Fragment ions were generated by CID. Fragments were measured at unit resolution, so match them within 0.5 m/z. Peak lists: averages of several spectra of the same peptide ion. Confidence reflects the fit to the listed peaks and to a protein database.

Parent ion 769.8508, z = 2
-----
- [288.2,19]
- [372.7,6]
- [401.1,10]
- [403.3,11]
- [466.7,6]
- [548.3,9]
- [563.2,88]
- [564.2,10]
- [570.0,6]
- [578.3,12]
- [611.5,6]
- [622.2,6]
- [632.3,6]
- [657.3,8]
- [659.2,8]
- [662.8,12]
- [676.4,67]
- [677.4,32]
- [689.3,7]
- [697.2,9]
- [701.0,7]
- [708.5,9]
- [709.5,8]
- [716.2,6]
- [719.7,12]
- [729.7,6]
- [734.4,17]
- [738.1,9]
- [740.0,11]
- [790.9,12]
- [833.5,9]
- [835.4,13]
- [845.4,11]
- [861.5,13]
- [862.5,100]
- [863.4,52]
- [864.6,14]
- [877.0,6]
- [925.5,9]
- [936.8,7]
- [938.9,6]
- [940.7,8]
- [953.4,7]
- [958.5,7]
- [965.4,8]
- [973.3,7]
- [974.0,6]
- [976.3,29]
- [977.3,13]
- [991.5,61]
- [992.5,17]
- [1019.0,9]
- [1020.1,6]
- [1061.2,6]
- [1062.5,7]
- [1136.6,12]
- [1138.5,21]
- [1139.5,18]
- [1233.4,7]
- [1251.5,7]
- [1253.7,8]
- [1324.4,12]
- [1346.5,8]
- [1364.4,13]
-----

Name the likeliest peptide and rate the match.
- VDADFEWIC[Carbamidomethyl]DLR | 99%

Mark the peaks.
- y2, 288.2
- b4, 401.1
- y3, 403.3
- b5, 548.3
- y4, 563.2
- y4 iso1, 564.2
- y8(2+), 570.0
- b6-H2O or y5-NH3, 659.2
- y10(2+), 662.8
- y5, 676.4
- y5 iso1, 677.4
- a7, 835.4
- b7-H2O or y6-NH3, 845.4
- y6, 862.5
- b8-H2O, 958.5
- b8, 976.3
- b8 iso1, 977.3
- y7, 991.5
- y7 iso1, 992.5
- b9, 1136.6
- y8, 1138.5
- y8 iso1, 1139.5
- b10-H2O, 1233.4
- b10, 1251.5
- y9, 1253.7
- y10, 1324.4
- b11-H2O, 1346.5
- b11, 1364.4

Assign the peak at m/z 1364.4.
The annotation at m/z 1364.4 is b11, which stands for the first 11 residues (VDADFEWICDL), charge 1+.

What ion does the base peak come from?
Assignment for m/z 862.5: y6, i.e. the last 6 residues (WICDLR), charge 1+.

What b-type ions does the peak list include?
b4, b5, b8, b9, b10 and b11.

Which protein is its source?
Transcription initiation factor TFIID subunit 2 (taf2, P87121), residues 702 to 713.